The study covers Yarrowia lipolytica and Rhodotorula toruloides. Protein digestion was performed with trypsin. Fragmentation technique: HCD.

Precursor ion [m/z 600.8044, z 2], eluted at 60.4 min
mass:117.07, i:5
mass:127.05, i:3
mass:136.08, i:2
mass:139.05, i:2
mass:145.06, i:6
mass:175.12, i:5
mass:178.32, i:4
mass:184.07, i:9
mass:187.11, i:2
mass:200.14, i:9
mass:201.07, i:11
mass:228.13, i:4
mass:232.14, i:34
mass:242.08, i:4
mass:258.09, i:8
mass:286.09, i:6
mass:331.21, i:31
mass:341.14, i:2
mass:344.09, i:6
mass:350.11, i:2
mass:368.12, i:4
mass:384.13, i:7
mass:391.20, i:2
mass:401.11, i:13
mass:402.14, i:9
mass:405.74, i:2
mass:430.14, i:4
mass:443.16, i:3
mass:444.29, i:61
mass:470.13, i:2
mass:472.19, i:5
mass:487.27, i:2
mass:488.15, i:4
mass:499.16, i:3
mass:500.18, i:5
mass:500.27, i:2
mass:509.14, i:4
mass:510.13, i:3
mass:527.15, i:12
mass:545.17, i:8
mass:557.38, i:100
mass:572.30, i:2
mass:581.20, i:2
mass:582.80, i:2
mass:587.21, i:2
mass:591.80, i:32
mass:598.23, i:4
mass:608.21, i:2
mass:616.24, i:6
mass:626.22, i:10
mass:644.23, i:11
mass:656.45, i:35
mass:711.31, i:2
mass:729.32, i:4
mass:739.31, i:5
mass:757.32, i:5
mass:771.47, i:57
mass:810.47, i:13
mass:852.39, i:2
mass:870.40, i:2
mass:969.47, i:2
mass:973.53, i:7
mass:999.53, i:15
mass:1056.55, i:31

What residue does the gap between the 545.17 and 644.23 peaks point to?
For a gap of 99.06, the match is valine (V), with residue mass 99.07.

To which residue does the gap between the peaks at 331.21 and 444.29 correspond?
The difference is 113.08, which corresponds to leucine or isoleucine (L/I), residue mass 113.08.

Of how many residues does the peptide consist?
Its length is 11 residues.

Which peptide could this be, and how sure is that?
* GSGC[Nethylmaleimide]DVIIVGR (firm, 99%)

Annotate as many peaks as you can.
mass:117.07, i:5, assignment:a2
mass:127.05, i:3, assignment:b2-H2O
mass:136.08, i:2, assignment:none
mass:139.05, i:2, assignment:none
mass:145.06, i:6, assignment:b2
mass:175.12, i:5, assignment:y1
mass:178.32, i:4, assignment:none
mass:184.07, i:9, assignment:b3-H2O
mass:187.11, i:2, assignment:none
mass:200.14, i:9, assignment:none
mass:201.07, i:11, assignment:none
mass:228.13, i:4, assignment:none
mass:232.14, i:34, assignment:y2
mass:242.08, i:4, assignment:none
mass:258.09, i:8, assignment:internal GC[Nethylmaleimide]-CO
mass:286.09, i:6, assignment:internal GC[Nethylmaleimide]
mass:331.21, i:31, assignment:y3
mass:341.14, i:2, assignment:none
mass:344.09, i:6, assignment:internal C[Nethylmaleimide]D
mass:350.11, i:2, assignment:none
mass:368.12, i:4, assignment:none
mass:384.13, i:7, assignment:none
mass:391.20, i:2, assignment:none
mass:401.11, i:13, assignment:internal GC[Nethylmaleimide]D
mass:402.14, i:9, assignment:a4
mass:405.74, i:2, assignment:none
mass:430.14, i:4, assignment:b4
mass:443.16, i:3, assignment:internal C[Nethylmaleimide]DV
mass:444.29, i:61, assignment:y4
mass:470.13, i:2, assignment:none
mass:472.19, i:5, assignment:none
mass:487.27, i:2, assignment:none
mass:488.15, i:4, assignment:internal SGC[Nethylmaleimide]D
mass:499.16, i:3, assignment:none
mass:500.18, i:5, assignment:internal GC[Nethylmaleimide]DV
mass:500.27, i:2, assignment:y8²⁺
mass:509.14, i:4, assignment:none
mass:510.13, i:3, assignment:none
mass:527.15, i:12, assignment:b5-H2O
mass:545.17, i:8, assignment:b5
mass:557.38, i:100, assignment:y5
mass:572.30, i:2, assignment:none
mass:581.20, i:2, assignment:none
mass:582.80, i:2, assignment:none
mass:587.21, i:2, assignment:none
mass:591.80, i:32, assignment:prec-H2O²⁺
mass:598.23, i:4, assignment:none
mass:608.21, i:2, assignment:none
mass:616.24, i:6, assignment:a6
mass:626.22, i:10, assignment:b6-H2O
mass:644.23, i:11, assignment:b6
mass:656.45, i:35, assignment:y6
mass:711.31, i:2, assignment:none
mass:729.32, i:4, assignment:a7
mass:739.31, i:5, assignment:b7-H2O
mass:757.32, i:5, assignment:b7
mass:771.47, i:57, assignment:y7
mass:810.47, i:13, assignment:none
mass:852.39, i:2, assignment:b8-H2O
mass:870.40, i:2, assignment:b8
mass:969.47, i:2, assignment:b9
mass:973.53, i:7, assignment:none
mass:999.53, i:15, assignment:y8
mass:1056.55, i:31, assignment:y9